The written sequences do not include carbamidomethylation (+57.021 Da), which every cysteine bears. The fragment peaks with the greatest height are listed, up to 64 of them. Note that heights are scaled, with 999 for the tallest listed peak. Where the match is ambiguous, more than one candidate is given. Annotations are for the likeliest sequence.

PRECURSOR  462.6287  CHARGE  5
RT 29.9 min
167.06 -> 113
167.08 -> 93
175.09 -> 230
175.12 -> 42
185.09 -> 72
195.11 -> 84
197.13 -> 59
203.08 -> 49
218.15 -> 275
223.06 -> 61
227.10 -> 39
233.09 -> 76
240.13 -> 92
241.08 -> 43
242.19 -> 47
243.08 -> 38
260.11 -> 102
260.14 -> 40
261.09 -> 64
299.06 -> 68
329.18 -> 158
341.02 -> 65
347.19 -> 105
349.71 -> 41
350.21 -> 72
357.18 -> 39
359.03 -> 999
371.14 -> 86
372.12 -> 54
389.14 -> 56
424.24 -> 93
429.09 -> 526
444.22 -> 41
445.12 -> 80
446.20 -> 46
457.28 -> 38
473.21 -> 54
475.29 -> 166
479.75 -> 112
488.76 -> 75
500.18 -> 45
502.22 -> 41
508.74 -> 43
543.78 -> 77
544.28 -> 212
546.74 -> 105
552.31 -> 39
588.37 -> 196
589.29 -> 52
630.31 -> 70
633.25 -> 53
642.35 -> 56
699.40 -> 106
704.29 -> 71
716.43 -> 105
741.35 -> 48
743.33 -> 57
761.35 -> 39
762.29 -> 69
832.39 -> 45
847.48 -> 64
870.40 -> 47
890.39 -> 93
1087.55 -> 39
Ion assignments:
y2 218.15
y3 347.19
y4 475.29
y5 588.37
y6 716.43
y7(2+) 424.24
y8(2+) 488.76
b2 203.08
b4 446.20
b6 704.29
b7 832.39
b9(2+) 546.74
y3-H2O 329.18
y4-H2O 457.28
y6-NH3 699.40
y6-H2O(2+) 349.71
y6-NH3(2+) 350.21
y8-H2O(2+) 479.75
y9-NH3 1087.55
y9-H2O(2+) 543.78
y9-NH3(2+) 544.28
b8-H2O(2+) 473.21
a2 175.09
internal-QEM-H2O 371.14
internal-QEM 389.14
Best hit: AMKDEEKMELQEMQLKEAK
Certainty: uncertain
Also possible: AMKDEEKMEIQEMQLKEAK (uncertain)
The sequence fits with Ile and with Leu.
Observed mass: 2308.107 Da

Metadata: The specimen is from Homo sapiens. Sample conditions: clinical group: rheumatoid arthritis; material: CD14+ monocytes; method: LC-MS/MS Q Exactive. Cleaved with trypsin. Precursors were fragmented using HCD.